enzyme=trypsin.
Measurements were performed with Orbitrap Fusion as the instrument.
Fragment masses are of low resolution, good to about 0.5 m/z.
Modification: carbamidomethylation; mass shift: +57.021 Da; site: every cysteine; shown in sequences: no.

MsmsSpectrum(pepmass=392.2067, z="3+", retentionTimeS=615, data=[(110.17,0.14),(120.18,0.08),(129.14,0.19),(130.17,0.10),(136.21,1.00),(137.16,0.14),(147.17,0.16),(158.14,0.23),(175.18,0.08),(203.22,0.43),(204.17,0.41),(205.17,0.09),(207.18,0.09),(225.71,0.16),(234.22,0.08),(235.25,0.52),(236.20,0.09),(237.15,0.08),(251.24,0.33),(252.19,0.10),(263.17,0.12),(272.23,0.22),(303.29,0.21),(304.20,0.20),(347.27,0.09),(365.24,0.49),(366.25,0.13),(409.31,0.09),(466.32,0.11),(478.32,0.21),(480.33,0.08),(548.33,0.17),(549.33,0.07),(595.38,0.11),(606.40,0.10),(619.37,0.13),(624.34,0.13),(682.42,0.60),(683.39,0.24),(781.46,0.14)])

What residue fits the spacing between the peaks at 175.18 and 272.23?
That is a gap of 97.05, so it matches proline (P) (residue mass 97.05).

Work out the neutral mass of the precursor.
Take the m/z, subtract 1.00728, multiply what remains by 3, and you get 1173.598 Da.

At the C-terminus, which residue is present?
Arginine, symbol R.

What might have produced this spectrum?
MVYVSSVHPR
Posterior probability: 99%

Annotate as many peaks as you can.
y(1) +R	175.18
y(2) +P	272.23
y(3) +H	409.31
y(5) +SV	595.38
y(6) +S	682.42
y(7) +V	781.46
y(1)-NH3	158.14
a(2)	203.22
imm(H)	110.17
imm(Y)	136.21
y(6) iso1	683.39

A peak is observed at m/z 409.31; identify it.
Assignment for m/z 409.31: y(3), i.e. the last 3 residues (HPR), charge 1+.